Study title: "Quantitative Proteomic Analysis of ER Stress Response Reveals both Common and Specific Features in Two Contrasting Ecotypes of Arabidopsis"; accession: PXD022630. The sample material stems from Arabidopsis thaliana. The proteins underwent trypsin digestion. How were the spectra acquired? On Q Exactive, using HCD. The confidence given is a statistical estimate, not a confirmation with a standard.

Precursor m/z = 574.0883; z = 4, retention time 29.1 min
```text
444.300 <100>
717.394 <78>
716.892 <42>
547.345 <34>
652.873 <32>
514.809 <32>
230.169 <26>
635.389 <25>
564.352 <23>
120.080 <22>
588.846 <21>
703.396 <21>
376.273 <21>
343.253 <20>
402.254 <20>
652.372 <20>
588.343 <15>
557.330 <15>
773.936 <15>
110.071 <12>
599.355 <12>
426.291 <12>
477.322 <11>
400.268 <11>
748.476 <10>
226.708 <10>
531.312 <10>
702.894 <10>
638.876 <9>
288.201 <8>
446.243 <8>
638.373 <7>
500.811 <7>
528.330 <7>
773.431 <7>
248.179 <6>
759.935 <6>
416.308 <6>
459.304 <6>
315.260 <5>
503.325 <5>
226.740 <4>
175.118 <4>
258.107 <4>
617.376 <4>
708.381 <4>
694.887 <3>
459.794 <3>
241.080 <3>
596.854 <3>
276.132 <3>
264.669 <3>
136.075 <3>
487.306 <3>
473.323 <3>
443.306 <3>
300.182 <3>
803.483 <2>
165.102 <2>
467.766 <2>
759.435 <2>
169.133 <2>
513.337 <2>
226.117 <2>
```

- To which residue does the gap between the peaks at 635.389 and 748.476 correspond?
  The difference is 113.087, which corresponds to leucine or isoleucine (L/I), residue mass 113.084.

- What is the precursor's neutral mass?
  First m/z − 1.00728, then × 4: 2292.324 Da.

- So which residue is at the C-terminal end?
  That is lysine (K).

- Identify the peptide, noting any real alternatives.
  [+229.1629]-TN[+0.9840]K[+229.1629]PQFQEIIASTK[+229.1629] (high)

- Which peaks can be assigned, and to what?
  376.273 (y1), 477.322 (y2), 564.352 (y3), 635.389 (y4), 748.476 (y5), 446.243 (b2), 402.254 (b3^2+), 514.809 (b5^2+), 588.343 (b6^2+), 652.372 (b7^2+), 716.892 (b8^2+), 773.431 (b9^2+), 459.304 (y2-18), 617.376 (y4-18), 708.381 (b8-17^2+), 120.080 (F immonium), 230.169 (tag ion), 588.846 (b6^2+ 13C)